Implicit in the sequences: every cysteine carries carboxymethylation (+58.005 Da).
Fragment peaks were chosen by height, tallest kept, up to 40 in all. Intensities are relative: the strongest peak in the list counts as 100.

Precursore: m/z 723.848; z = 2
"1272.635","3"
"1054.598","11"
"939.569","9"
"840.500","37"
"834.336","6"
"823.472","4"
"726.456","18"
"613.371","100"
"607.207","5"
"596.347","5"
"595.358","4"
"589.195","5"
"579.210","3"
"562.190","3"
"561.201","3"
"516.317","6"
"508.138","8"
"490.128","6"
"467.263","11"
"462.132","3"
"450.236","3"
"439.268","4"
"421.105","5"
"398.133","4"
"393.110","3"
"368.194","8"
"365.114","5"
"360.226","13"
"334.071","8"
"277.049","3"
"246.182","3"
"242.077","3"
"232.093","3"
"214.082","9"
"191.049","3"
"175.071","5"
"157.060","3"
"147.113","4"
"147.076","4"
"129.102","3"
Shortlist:
1. SSGCDVNLPGVNVK | 0.99
Mods: only the fixed ones | Elemental formula: C59H99N17O23S | Monoisotopic mass: 1445.6820 Da | Bonds covered: 11 of 13 | Neutral mass: 1445.681 Da | Order not shown by the fragments: G10-V11
Labelled peaks: y1-H2O (129.102), a2 (147.076), y1 (147.113), b2-H2O (157.060), b2 (175.071), b3-H2O (214.082), b3 (232.093), y2 (246.182), internal CD (277.049), internal GCD (334.071), y3 (360.226), a4 (365.114), internal PGVN (368.194), b4 (393.110), internal SGCD (421.105), internal PGVNV (467.263), b5-H2O (490.128), b5 (508.138), y5 (516.317), a6 (579.210), b6-H2O (589.195), y6-NH3 (596.347), b6 (607.207), y6 (613.371), y7 (726.456), y8-NH3 (823.472), b8 (834.336), y8 (840.500), y9 (939.569), y10 (1054.598), y12 (1272.635)

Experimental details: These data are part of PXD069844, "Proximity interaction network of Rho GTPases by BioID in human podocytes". Sample: Homo sapiens. The sample: material: immortalized podocytes, streptavidin pulldown; treatment: BioID bait Cdc42; genotype: wild type. Proteins were proteolysed with trypsin. Run on Orbitrap Fusion.